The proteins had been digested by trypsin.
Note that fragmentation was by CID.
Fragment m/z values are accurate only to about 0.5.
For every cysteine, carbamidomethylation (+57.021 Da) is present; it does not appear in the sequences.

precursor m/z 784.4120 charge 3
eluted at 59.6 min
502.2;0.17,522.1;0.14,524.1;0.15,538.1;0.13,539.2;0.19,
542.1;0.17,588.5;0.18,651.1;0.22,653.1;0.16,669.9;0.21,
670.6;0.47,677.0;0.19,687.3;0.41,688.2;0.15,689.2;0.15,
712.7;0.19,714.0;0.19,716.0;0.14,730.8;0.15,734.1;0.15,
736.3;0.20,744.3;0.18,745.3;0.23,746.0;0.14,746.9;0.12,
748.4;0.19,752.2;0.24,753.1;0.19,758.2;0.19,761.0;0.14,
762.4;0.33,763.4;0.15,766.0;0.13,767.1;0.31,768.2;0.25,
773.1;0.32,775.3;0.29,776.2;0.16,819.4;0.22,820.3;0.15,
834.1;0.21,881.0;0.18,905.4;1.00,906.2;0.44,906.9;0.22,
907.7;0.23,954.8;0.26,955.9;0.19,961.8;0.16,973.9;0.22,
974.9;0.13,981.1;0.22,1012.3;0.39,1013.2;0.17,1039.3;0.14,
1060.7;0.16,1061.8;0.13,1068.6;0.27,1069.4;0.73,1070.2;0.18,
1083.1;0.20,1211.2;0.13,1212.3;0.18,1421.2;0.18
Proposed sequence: ITLDVPSEHIALSNM(ox)PVIEEK
Match confidence: strong
Modified residues: oxidation on M15
Mass error: +2.2 ppm
Cleavages seen: 8 of 20
Peak assignments: 542.1 is b5, 588.5 is y10++, 689.2 is b13++, 746.0 is b14++, 819.4 is b15++, 905.4 is y16++, 973.9 is b18++, 1012.3 is y18++, 1069.4 is y19++